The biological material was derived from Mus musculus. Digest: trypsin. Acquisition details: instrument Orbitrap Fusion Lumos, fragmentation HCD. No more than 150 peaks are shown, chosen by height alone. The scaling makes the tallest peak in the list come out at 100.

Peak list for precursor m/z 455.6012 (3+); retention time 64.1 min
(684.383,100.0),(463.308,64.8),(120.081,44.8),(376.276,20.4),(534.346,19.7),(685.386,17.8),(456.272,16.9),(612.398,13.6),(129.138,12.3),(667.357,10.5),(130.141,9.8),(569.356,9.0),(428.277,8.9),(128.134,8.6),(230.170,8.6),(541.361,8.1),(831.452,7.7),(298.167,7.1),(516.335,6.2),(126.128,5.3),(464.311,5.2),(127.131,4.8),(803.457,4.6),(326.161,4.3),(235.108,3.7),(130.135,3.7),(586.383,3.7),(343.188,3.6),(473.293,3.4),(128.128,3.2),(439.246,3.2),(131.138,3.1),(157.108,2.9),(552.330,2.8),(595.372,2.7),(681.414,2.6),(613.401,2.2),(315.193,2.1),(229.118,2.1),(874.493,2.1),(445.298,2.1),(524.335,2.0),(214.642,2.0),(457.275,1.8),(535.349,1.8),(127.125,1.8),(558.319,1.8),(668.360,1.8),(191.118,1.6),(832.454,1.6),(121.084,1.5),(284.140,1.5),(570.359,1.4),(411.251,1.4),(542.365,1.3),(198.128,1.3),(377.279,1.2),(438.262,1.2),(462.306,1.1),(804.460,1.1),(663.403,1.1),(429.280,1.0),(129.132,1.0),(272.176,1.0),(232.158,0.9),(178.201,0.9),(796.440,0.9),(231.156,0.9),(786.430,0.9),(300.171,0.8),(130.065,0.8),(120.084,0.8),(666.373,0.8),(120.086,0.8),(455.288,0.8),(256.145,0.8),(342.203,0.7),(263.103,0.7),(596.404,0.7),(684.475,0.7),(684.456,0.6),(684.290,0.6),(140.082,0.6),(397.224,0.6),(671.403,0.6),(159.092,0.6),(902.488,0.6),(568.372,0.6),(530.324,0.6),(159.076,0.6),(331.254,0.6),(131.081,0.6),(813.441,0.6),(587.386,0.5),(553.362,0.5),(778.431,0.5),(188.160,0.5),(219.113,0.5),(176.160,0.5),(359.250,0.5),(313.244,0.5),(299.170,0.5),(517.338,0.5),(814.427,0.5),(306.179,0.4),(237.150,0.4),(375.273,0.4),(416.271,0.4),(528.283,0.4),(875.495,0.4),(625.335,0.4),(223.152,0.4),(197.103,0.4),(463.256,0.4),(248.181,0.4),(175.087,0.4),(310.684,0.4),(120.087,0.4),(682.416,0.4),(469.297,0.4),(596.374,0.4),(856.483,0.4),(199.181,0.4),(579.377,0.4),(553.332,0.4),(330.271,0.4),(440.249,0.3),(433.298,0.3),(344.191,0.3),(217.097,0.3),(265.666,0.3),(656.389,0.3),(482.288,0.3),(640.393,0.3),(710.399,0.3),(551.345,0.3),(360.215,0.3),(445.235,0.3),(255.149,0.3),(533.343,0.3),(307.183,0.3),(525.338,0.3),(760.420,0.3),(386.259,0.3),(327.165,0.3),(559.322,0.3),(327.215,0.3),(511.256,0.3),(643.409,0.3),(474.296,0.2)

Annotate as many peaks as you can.
684.383 b5, 463.308 y2, 120.081 imm. F, 376.276 y1, 534.346 y3, 685.386 b5 iso1, 129.138 tag reporter, 667.357 b5-NH3, 130.141 tag reporter, 569.356 b4, 428.277 a3, 128.134 tag reporter, 230.170 whole tag, 541.361 a4, 831.452 b6, 516.335 y3-H2O, 126.128 tag reporter, 464.311 y2 iso1, 127.131 tag reporter, 803.457 a6, 326.161 b2-NH3, 235.108 int(DF-CO), 130.135 tag reporter, 343.188 b2, 128.128 tag reporter, 439.246 b3-NH3, 131.138 tag reporter, 552.330 b4-NH3, 681.414 y4, 315.193 a2, 229.118 int(LD), 874.493 a7, 445.298 y2-H2O, 535.349 y3 iso1, 127.125 tag reporter, 668.360 b5-NH3 iso1, 191.118 int(FA-CO), 832.454 b6 iso1, 570.359 b4 iso1, 542.365 a4 iso1, 377.279 y1 iso1, 438.262 b3-H2O, 804.460 a6 iso1, 663.403 y4-H2O, 429.280 a3 iso1, 129.132 tag reporter, 272.176 int(WL-CO), 232.158 y2 2+, 796.440 y5, 300.171 int(WL), 666.373 b5-H2O, 342.203 int(LLD), 263.103 int(DF), 159.092 imm. W, 902.488 b7, 159.076 int(AS), 131.081 int(AS-CO), 813.441 b6-H2O, 778.431 y5-H2O, 219.113 int(FA), 359.250 y1-NH3, 517.338 y3-H2O iso1, 814.427 b6-NH3, 528.283 int(WLLD), 875.495 a7 iso1, 223.152 y2-H2O 2+, 682.416 y4 iso1, 553.332 b4-NH3 iso1, 440.249 b3-NH3 iso1, 344.191 b2 iso1, 656.389 a5, 551.345 b4-H2O, 327.165 b2-NH3 iso1

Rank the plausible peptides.
  RWLLDFASK(+229.16)	confident, 99%

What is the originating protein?
Long-chain-fatty-acid--CoA ligase 1 (Acsl1, P41216), residues 388 to 396.

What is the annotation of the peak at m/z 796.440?
The ion y5 gives the peak at m/z 796.440; it corresponds to the last 5 residues (DFASK), charge 1+.

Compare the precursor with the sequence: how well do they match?
Compared with the calculated m/z (455.6011), the error amounts to +0.2 ppm.